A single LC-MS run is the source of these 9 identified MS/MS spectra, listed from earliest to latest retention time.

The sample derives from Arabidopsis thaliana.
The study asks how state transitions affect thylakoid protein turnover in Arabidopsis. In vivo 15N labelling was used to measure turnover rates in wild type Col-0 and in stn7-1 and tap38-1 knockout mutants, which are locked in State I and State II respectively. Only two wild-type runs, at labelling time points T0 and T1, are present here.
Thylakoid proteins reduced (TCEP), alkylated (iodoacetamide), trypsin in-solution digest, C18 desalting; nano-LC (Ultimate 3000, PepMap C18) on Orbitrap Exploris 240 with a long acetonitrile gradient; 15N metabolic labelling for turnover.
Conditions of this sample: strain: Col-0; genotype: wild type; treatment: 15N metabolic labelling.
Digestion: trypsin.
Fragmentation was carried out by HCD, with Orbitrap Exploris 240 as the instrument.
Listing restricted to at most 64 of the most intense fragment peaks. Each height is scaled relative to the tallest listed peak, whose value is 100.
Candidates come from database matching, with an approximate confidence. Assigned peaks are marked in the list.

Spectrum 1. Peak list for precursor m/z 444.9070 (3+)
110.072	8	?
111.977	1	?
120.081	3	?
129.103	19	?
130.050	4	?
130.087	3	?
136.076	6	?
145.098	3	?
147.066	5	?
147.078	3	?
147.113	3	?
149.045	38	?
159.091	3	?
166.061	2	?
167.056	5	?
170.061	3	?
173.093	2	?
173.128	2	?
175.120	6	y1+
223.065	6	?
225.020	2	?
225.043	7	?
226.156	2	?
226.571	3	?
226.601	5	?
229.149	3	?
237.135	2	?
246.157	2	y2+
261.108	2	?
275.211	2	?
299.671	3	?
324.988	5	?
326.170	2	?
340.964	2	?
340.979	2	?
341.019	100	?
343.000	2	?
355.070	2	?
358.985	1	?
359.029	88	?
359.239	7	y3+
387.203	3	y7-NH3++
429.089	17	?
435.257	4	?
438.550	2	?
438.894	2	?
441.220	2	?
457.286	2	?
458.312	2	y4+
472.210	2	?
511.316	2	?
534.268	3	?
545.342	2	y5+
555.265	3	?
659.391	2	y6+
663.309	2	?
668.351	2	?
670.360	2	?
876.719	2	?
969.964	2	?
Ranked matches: {"KREEMNSVLAR": 0.90}
Modified residues: none
Explained intensity: 6%
Order taken from the database: K1-M5

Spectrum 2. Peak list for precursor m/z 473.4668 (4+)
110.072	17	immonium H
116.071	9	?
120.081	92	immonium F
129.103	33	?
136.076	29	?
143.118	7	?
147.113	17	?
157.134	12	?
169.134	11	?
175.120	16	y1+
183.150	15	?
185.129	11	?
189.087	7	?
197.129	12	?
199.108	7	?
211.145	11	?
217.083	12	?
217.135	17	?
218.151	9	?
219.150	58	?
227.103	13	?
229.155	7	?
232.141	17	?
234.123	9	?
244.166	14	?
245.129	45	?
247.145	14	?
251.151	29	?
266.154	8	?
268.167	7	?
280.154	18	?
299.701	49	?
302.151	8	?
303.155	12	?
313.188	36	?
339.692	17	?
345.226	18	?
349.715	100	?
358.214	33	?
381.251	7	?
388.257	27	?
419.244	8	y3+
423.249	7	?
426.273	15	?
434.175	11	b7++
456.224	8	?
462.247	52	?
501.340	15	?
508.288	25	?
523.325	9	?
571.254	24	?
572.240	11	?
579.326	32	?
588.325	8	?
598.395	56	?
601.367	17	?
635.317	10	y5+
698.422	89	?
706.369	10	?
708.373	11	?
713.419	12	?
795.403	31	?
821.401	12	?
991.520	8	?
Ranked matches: {"DHSFHNEFEISEMLR": 0.90}
Modified residues: none
Explained intensity: 11%
Order taken from the database: D1-E7, F8-I10, S11-E12, M13-L14
Another precursor seems to contribute: LHPGGPFDPLGLAK (3+), giving y1+ = 147.113; y2+ = 218.151; b2+ = 251.151; y4+ = 388.257; b5+ = 462.247; y5+ = 501.340; y6+ = 598.395; b7+ = 706.369; y7+ = 713.419

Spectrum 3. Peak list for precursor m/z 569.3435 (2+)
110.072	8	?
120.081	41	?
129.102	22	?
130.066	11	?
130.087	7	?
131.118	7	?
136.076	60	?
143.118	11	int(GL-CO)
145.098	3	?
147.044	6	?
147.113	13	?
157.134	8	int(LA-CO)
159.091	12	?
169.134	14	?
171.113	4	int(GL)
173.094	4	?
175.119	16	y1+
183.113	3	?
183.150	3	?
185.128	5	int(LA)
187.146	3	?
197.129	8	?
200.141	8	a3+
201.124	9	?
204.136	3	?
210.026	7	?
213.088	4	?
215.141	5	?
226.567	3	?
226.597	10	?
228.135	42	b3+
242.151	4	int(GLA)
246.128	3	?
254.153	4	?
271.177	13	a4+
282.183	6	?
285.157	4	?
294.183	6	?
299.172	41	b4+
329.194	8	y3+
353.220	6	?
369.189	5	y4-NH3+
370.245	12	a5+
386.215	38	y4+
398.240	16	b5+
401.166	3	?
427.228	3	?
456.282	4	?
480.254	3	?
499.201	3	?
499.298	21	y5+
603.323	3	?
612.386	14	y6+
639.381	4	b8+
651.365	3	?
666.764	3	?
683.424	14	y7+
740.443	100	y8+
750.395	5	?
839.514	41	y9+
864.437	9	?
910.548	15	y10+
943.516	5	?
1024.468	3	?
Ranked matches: {"GGLAVGALLGPGR": 0.99}
Modified residues: none
Explained intensity: 56%
Order taken from the database: G1-L3, P11-G12

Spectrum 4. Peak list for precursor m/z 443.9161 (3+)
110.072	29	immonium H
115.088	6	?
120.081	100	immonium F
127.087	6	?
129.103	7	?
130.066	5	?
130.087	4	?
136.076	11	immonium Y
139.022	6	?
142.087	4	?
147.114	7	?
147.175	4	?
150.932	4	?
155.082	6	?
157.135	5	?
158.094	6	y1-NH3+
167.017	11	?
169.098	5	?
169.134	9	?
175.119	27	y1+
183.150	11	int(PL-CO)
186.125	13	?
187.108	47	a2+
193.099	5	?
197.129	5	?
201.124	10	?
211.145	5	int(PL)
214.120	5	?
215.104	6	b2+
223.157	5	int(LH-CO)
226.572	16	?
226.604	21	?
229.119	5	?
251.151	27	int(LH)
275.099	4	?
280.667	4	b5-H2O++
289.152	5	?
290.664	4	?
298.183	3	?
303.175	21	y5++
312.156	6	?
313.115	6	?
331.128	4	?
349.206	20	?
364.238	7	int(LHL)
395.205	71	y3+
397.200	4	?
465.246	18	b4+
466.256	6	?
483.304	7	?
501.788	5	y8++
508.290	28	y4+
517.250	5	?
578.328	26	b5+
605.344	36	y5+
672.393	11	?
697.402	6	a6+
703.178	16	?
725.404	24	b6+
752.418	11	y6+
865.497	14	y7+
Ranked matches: {"DVLHLFPLGYR": 0.99}
Modified residues: none
Explained intensity: 67%
Order taken from the database: D1-V2, G9-Y10

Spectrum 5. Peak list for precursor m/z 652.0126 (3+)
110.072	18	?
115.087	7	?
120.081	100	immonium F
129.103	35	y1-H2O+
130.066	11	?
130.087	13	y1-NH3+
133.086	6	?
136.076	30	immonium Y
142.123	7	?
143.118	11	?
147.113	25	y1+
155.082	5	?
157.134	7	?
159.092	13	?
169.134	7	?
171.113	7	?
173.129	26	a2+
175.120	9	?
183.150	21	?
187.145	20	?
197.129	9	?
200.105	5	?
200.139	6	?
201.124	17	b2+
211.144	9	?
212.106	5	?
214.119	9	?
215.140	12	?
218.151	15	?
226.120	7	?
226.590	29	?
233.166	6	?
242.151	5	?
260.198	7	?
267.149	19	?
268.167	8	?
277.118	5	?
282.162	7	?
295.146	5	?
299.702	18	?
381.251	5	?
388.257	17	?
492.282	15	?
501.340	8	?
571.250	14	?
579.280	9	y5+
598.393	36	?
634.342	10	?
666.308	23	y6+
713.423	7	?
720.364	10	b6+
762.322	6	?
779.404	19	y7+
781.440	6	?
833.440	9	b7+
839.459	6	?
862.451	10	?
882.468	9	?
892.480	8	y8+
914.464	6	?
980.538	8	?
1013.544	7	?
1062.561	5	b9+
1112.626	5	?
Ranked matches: {"SLDKFELTQLLSGPYDK": 0.99}
Modified residues: none
Explained intensity: 39%
Order taken from the database: S1-L2, D3-E6, T8-Q9, G13-D16

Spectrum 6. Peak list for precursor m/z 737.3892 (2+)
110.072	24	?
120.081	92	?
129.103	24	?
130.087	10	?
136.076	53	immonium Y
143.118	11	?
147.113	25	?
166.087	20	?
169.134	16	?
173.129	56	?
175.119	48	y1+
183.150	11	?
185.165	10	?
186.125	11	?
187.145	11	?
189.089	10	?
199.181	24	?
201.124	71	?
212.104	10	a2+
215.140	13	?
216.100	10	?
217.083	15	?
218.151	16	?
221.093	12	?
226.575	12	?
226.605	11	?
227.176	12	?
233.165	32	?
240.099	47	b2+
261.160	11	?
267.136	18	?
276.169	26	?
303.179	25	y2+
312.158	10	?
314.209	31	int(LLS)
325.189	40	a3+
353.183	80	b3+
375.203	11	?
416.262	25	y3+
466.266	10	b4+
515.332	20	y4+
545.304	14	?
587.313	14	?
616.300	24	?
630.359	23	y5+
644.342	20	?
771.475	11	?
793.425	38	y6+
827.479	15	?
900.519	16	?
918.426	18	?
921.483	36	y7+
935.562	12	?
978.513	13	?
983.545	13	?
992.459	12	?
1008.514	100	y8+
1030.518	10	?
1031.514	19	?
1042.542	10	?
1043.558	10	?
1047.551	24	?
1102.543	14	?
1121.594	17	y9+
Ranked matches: {"(-17.03)-QQLLSQYDVLQR": 0.99}
Modified residues: cyclisation to pyroglutamate on the N-terminus
Explained intensity: 40%
Order taken from the database: Q1-Q2

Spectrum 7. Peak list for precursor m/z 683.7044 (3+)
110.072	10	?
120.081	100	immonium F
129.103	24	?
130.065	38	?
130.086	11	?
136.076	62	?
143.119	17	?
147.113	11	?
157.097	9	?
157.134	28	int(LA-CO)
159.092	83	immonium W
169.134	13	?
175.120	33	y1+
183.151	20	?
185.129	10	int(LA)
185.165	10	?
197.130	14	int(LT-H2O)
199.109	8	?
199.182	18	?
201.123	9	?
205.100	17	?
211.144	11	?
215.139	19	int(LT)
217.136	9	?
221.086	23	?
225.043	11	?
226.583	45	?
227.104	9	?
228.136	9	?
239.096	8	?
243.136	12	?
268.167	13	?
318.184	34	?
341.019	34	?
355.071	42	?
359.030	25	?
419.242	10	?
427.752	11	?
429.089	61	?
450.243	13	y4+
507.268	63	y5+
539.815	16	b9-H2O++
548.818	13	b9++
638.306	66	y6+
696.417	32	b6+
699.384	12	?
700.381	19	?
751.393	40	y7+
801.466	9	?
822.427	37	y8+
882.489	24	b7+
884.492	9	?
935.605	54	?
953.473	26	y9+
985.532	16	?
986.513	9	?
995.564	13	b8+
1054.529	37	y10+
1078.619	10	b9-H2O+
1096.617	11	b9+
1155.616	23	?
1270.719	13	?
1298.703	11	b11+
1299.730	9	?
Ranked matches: {"IRLANQWLTMALMGGFAR": 0.99}
Modified residues: none
Explained intensity: 46%
Order taken from the database: I1-Q6, G15-A17

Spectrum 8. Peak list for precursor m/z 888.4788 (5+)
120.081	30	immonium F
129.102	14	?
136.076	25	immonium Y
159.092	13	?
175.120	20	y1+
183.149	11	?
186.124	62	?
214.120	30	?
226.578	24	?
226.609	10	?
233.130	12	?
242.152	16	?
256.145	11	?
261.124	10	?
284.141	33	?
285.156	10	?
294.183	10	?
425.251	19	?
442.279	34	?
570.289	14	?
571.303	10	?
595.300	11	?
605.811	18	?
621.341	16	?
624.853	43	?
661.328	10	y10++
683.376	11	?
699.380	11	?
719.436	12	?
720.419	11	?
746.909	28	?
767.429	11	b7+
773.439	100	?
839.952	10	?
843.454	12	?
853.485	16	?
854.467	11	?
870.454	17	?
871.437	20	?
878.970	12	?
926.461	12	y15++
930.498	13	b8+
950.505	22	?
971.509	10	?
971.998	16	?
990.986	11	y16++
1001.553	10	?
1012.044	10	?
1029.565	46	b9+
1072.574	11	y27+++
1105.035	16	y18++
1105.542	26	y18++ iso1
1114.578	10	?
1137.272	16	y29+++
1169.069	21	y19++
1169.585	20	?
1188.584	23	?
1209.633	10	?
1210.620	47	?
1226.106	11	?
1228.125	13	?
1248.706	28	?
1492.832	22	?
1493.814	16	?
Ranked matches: {"KLDPLEAYVPPVILAQLQIQDLEGFLNVEKPEFEAC(+57.02)RR": 0.90}
Modified residues: carbamidomethylation on C36
Explained intensity: 22%
Order taken from the database: K1-A7, V12-I19, D21-L22, G24-V28, E29-R37

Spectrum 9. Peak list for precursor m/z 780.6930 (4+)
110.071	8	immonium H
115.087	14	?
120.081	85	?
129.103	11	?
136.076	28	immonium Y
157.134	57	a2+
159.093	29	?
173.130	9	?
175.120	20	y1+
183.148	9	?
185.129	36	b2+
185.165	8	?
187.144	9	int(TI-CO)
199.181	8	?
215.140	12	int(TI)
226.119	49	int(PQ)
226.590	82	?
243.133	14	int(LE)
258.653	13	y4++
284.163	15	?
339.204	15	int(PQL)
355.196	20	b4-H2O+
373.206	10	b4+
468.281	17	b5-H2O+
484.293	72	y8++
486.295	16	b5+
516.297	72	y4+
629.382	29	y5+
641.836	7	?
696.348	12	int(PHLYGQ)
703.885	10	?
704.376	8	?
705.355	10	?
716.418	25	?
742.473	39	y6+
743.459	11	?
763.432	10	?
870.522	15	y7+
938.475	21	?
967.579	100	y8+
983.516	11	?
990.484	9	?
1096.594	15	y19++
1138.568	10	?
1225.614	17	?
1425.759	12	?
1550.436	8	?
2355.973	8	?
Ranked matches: {"AISTILESISSLPHLYGQIEPQLLPIMR": 0.90}
Modified residues: none
Explained intensity: 60%
Order taken from the database: A1-I2, S3-T4, L6-I9, S10-E20, P25-M27